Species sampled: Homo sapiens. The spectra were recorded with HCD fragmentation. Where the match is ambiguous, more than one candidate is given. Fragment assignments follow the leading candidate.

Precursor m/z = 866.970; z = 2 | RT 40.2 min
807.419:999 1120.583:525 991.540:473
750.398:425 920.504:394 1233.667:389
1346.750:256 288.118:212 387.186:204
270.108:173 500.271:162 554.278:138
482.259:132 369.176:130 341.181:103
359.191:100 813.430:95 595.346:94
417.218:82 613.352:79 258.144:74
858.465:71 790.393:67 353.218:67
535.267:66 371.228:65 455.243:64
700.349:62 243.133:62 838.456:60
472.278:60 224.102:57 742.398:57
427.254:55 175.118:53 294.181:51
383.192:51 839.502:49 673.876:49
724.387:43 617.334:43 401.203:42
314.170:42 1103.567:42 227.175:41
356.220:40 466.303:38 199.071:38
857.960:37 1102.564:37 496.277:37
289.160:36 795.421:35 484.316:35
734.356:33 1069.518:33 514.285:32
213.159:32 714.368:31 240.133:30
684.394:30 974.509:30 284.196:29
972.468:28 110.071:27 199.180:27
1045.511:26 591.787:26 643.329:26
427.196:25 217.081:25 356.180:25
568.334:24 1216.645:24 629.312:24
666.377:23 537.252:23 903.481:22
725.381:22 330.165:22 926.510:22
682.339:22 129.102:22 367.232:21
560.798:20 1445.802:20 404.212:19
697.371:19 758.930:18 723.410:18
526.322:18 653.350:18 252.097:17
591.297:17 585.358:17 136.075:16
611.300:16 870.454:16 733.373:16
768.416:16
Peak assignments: {"175.118": "y1+ +R", "289.160": "y2+ +N", "417.218": "y3+ +Q", "554.278": "y4+ +H", "653.350": "y5+ +V", "750.398": "y6+ +P", "807.419": "y7+ +G", "920.504": "y8+ +I", "991.540": "y9+ +A", "496.277": "y9++", "1120.583": "y10+ +E", "560.798": "y10++", "1233.667": "y11+ +L", "617.334": "y11++", "1346.750": "y12+ +L", "673.876": "y12++", "1445.802": "y13+ +V", "723.410": "y13++", "758.930": "y14++ +A", "217.081": "b2+ +ES", "288.118": "b3+ +A", "387.186": "b4+ +V", "500.271": "b5+ +L", "613.352": "b6+ +L", "742.398": "b7+ +E", "813.430": "b8+ +A", "926.510": "b9+ +I", "537.252": "y4-NH3+", "733.373": "y6-NH3+", "790.393": "y7-NH3+", "903.481": "y8-NH3+", "974.509": "y9-NH3+", "1102.564": "y10-H2O+", "1103.567": "y10-NH3+", "1216.645": "y11-NH3+", "199.071": "b2-H2O+", "270.108": "b3-H2O+", "369.176": "b4-H2O+", "482.259": "b5-H2O+", "595.346": "b6-H2O+", "724.387": "b7-H2O+", "795.421": "b8-H2O+", "359.191": "a4+", "472.278": "a5+", "585.358": "a6+", "857.960": "prec-H2O++", "199.180": "int. LL-CO", "213.159": "int. VL", "227.175": "int. LL", "240.133": "int. SAV-H2O", "243.133": "int. LE", "258.144": "int. SAV", "284.196": "int. AVL", "314.170": "int. LEA", "367.232": "int. IGPV", "371.228": "int. SAVL", "427.254": "int. LLEA", "110.071": "imm(H)", "858.465": "prec-H2O++ isotope"}
Proposed peptide: ESAVLLEAIGPVHQNR (firm)
Matched intensity: 82%
Bonds covered: 14 of 15
From protein: Phostensin (PPP1R18, Q6NYC8)